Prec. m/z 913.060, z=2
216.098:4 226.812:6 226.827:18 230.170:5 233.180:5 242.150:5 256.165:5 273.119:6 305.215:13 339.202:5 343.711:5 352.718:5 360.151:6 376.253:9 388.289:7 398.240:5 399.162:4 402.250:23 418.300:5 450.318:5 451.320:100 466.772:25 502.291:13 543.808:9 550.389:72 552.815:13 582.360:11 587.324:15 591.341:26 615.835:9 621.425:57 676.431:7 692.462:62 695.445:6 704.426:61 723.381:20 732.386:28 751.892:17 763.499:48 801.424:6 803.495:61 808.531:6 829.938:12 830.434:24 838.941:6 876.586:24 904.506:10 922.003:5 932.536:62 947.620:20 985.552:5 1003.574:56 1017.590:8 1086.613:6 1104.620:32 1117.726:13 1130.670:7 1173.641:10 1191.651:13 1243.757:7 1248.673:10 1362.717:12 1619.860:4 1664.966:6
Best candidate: [TMTpro]-IGTQAELLIMK[TMTpro] 0.99
Chemical formula: C70[13C]14H147N15[15N]4O22S
Intensity explained: 21%
Backbone bonds with an ion: 7 of 10
Protein: Cation efflux system protein, AcrB/AcrD/AcrF family protein (Bd2226, Q6ML00)
Position in protein: 552-562
Observed mass: 1824.105 Da
Residues whose order the peaks leave open: G2-Q4, A5-E6
Matched peaks: y1 451.32; y2 582.36; y3 695.45; y4 808.53; b1 418.30; b4 704.43; b6 904.51; b7 1017.59; b8 1130.67; b9 1243.76; a4 676.43; intact tag 305.22
Looks chimeric with: [TMTpro]-AGGTIVEATSGNTGVGLALAAAVK[TMTpro]/3 at m/z 912.86, with y2 550.39; b4 591.34; y3 621.43; y4 692.46; y5 763.50; b6 803.50; y6 876.59; b7 932.54; y7 947.62; b8 1003.57; b9 1104.62; y9 1117.73; b10 1191.65; b11 1248.67; b12 1362.72; b15 1619.86

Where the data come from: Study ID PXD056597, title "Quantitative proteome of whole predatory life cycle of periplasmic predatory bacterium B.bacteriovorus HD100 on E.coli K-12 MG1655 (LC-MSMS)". The sample is from Bdellovibrio bacteriovorus HD100. Recorded for this sample: strain: HD100 and K-12 MG1655; material: cell pellet; genotype: wild type; medium: Ca/HEPES buffer. For digestion, trypsin was used. Spectra from Orbitrap Fusion Lumos.